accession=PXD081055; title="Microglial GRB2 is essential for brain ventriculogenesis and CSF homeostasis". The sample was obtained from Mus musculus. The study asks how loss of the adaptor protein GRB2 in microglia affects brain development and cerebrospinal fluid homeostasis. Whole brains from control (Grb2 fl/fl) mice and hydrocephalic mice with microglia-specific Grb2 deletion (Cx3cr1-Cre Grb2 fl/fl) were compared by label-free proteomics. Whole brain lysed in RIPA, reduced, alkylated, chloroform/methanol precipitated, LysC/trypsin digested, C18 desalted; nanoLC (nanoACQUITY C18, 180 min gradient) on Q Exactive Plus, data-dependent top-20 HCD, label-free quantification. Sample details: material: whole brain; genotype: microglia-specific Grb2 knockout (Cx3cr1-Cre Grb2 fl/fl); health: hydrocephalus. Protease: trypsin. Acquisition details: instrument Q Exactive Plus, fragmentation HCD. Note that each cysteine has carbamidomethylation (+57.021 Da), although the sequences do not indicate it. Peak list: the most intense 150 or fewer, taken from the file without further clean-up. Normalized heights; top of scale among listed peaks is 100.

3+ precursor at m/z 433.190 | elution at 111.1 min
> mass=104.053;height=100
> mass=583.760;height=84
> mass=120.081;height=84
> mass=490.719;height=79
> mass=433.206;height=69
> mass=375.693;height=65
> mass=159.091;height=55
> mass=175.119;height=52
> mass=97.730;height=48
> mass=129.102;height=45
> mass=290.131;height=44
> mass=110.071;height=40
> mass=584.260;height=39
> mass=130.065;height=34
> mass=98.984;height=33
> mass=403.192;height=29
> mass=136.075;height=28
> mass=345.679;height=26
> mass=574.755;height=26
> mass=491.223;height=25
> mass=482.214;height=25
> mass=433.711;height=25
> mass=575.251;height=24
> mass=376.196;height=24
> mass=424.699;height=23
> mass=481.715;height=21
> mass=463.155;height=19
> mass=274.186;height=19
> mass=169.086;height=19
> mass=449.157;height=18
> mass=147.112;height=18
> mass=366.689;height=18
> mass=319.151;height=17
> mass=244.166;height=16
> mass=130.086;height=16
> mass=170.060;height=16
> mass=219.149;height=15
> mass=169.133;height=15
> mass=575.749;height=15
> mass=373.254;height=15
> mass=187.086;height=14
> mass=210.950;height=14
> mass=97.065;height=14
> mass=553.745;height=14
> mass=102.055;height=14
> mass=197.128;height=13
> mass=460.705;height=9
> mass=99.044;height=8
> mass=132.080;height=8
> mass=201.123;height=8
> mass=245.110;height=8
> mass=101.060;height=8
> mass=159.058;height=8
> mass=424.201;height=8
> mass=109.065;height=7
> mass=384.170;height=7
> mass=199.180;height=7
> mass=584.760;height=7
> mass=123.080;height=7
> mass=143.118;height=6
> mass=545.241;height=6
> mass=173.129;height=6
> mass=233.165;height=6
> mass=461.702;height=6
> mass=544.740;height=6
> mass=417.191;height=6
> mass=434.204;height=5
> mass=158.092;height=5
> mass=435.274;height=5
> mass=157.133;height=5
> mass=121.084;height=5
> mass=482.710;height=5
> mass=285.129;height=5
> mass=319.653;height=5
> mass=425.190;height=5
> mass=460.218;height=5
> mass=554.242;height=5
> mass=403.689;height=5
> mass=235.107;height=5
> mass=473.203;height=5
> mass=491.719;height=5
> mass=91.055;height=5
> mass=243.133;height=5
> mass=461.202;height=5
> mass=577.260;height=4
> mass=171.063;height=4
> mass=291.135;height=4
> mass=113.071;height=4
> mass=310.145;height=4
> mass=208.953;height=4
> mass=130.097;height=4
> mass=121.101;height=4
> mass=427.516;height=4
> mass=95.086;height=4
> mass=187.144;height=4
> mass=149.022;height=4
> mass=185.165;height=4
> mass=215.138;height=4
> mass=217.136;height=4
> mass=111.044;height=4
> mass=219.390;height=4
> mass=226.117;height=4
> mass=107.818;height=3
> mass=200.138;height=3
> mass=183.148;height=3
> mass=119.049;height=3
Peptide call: MWDDLPEVVR plus a calcium ion in place of two protons (+37.947 Da), site not determined 90%
Protein: D-beta-hydroxybutyrate dehydrogenase, mitochondrial (Bdh1, Q80XN0) | Position in protein: 260-269 | Organism: Mus musculus | Precursor neutral mass: 1296.548 Da
Peak labels:
104.05: M immonium
158.09: y1-NH3
159.09: W immonium
175.12: y1
274.19: y2
290.13: a2
291.14: a2 13C
310.15: y5-H2O 2+
319.15: y5 2+
319.65: y5 2+ 13C
366.69: y6-H2O 2+
373.25: y3
375.69: y6 2+
376.20: y6 2+ 13C
424.20: y7-H2O 2+
427.52: p-NH3 3+
481.72: y8-H2O 2+
482.21: y8-H2O 2+ 13C
490.72: y8 2+
491.22: y8 2+ 13C
574.76: y9-H2O 2+
583.76: y9 2+
584.26: y9 2+ 13C
584.76: y9 2+ 13C2